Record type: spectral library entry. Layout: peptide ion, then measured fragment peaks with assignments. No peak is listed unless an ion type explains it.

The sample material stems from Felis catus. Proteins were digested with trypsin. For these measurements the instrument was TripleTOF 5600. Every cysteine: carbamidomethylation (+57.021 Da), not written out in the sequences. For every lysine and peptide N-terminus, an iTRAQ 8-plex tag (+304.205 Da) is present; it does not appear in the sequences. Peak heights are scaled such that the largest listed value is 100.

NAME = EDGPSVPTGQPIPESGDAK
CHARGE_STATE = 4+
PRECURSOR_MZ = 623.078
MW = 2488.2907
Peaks
238.118=14.4 = int(PTG-18) | 256.131=14.1 = int(PTG) | 287.134=12.4 = int(TGQ) | 384.189=54.5 = int(PTGQ) | 434.253=49.9 = b1 | 451.317=48.0 = y1 | 481.242=24.1 = int(PTGQP) | 504.265=10.1 = y7^2
522.356=35.8 = y2 | 549.281=100.0 = b2 | 588.289=12.8 = b3-18 | 606.306=40.8 = b3 | 703.357=12.8 = b4 | 752.388=9.4 = y12^2 | 772.372=73.7 = b5-18 | 781.438=17.1 = y5
871.453=30.0 = b6-18 | 889.455=54.8 = b6 | 910.481=10.9 = y6 | 1007.534=27.0 = y7
//
Chance of being right: 0.99

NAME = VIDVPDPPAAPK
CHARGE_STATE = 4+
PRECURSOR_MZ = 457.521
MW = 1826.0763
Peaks
376.284=7.6 = a1 | 394.251=8.1 = y5^2 | 404.277=85.5 = b1 | 451.316=100.0 = y1 | 478.230=8.5 = int(PDPPA) | 517.368=17.5 = b2 | 548.368=40.3 = y2 | 619.407=11.3 = y3
632.400=53.1 = b3 | 731.452=14.7 = b4 | 787.502=7.5 = y5 | 884.542=14.3 = y6 | 943.527=9.5 = b6
//
Chance of being right: 0.99

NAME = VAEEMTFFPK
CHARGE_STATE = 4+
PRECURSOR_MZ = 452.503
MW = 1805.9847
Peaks
102.054=15.2 = imm. E | 104.054=14.1 = imm. M | 376.285=28.8 = a1 | 404.278=100.0 = b1 | 447.323=12.4 = a2 | 475.316=70.8 = b2 | 548.373=44.7 = y2 | 604.351=64.4 = b3
705.405=20.2 = a4 | 733.399=68.3 = b4 | 864.443=27.3 = b5 | 947.490=16.2 = b6-18
//
Chance of being right: 0.99

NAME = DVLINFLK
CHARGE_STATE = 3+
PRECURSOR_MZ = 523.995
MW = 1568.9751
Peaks
228.135=6.3 = int(IN) | 234.123=9.4 = int(NF-28) | 262.118=3.9 = int(NF) | 305.210=9.3 = intact tag | 420.238=92.4 = b1 | 451.316=86.7 = y1 | 491.311=14.9 = a2 | 519.307=100.0 = b2
564.404=31.5 = y2 | 604.407=7.9 = a3 | 632.388=94.3 = b3 | 711.473=10.2 = y3 | 745.489=11.8 = b4 | 825.508=3.6 = y4 | 831.523=4.5 = a5 | 859.522=22.5 = b5
//
Chance of being right: 0.99